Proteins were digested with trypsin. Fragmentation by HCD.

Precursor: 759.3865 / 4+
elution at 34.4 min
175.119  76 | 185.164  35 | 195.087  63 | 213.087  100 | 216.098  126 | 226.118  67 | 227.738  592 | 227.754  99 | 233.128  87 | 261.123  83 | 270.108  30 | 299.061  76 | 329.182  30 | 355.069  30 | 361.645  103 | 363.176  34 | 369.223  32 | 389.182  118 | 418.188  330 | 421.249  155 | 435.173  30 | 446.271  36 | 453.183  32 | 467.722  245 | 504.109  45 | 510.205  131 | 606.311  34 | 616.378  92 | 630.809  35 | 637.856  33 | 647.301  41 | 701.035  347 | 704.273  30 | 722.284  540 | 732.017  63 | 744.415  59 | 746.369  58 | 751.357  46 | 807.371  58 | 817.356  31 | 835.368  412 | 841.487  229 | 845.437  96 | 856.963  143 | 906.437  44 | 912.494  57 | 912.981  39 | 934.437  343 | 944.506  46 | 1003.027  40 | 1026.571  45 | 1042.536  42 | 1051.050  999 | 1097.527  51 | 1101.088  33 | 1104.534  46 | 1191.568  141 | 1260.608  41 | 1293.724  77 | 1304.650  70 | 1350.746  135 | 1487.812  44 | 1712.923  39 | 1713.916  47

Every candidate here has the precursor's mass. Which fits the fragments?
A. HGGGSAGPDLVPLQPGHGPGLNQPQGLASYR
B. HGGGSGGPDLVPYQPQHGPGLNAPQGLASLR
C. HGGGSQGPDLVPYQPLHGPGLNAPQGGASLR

B, which is HGGGSGGPDLVPYQPQHGPGLNAPQGLASLR.

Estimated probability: 0.99
Fragment matches:
mz,ion
175.119,y_1+
195.087,b_2+
213.087,int PD
226.118,int QP
233.128,int PY-CO
261.123,int PY
270.108,int GPD
361.645,b_9++
363.176,int PQH
389.182,int PYQ
418.188,b_10++
421.249,y_8++
435.173,b_6-H2O+
446.271,y_4+
453.183,b_6+
467.722,b_11++
510.205,b_7+
616.378,y_6+
701.035,y_20+++
704.273,b_9-H2O+
722.284,b_9+
732.017,b_23+++
751.357,int PYQPQH
807.371,a_10+
817.356,b_10-H2O+
835.368,b_10+
841.487,y_8+
856.963,y_17++
906.437,a_11+
934.437,b_11+
1026.571,y_10+
1042.536,y_20-NH3++
1051.050,y_20++
1097.527,b_23++
1293.724,y_13+
1350.746,y_14+
1487.812,y_15+
1712.923,y_17+
1713.916,y_17+ 13C
Probable co-eluting peptide: SQLSC(cam)VVVDDIER, charge 2, m/z 760.37; its peaks: b_2+ 216.098, b_3+ 329.182, y_5+ 647.301, y_6+ 746.369, y_7+ 845.437, y_8+ 944.506, y_9+ 1104.534, y_10+ 1191.568, y_11+ 1304.650